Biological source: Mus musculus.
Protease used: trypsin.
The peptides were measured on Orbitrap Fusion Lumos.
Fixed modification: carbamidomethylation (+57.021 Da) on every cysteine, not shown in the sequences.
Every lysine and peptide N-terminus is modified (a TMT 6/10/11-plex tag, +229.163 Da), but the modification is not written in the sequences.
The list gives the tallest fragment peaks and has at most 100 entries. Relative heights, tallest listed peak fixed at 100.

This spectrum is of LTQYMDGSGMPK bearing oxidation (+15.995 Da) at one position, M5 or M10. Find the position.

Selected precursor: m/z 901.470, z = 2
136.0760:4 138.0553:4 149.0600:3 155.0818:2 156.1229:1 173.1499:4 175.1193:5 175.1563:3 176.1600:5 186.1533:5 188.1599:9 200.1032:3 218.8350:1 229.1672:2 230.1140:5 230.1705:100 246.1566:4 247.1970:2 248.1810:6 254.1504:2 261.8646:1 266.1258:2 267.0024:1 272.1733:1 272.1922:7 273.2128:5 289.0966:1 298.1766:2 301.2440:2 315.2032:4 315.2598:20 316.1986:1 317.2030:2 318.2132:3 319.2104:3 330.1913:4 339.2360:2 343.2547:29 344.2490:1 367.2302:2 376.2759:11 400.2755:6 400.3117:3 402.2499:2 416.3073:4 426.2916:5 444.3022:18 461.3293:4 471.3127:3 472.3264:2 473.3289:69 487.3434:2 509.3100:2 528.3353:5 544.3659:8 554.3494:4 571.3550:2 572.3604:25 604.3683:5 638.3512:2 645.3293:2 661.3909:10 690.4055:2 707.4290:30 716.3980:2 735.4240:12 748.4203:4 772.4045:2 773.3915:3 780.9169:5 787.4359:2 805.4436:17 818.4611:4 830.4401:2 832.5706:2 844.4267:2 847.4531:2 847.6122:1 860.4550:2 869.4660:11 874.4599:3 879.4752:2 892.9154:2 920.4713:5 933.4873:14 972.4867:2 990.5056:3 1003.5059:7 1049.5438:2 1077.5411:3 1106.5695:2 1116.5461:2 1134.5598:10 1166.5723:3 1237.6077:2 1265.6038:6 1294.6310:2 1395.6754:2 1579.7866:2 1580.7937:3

Agreement with y4 at 661.3909, y6 at 805.4436 and y7 at 920.4713 is found for M5 but not for M10. The position is M5, as in LTQYM[Oxidation]DGSGMPK.

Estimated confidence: very strong
Annotation: 136.0760 -> Y immonium, 230.1705 -> intact tag, 315.2598 -> a1, 343.2547 -> b1, 376.2759 -> y1, 416.3073 -> a2, 426.2916 -> b2-H2O, 444.3022 -> b2, 473.3289 -> y2, 544.3659 -> a3, 554.3494 -> b3-H2O, 572.3604 -> b3, 604.3683 -> y3, 661.3909 -> y4, 707.4290 -> a4, 735.4240 -> b4, 748.4203 -> y5, 787.4359 -> y6-H2O, 805.4436 -> y6, 818.4611 -> b5-CH4SO, 869.4660 -> prec-CH4SO(2+), 920.4713 -> y7, 933.4873 -> b6-CH4SO, 990.5056 -> b7-CH4SO, 1003.5059 -> y8-CH4SO, 1077.5411 -> b8-CH4SO, 1134.5598 -> b9-CH4SO, 1166.5723 -> y9-CH4SO, 1265.6038 -> b10-CH4SO, 1294.6310 -> y10-CH4SO, 1395.6754 -> y11-CH4SO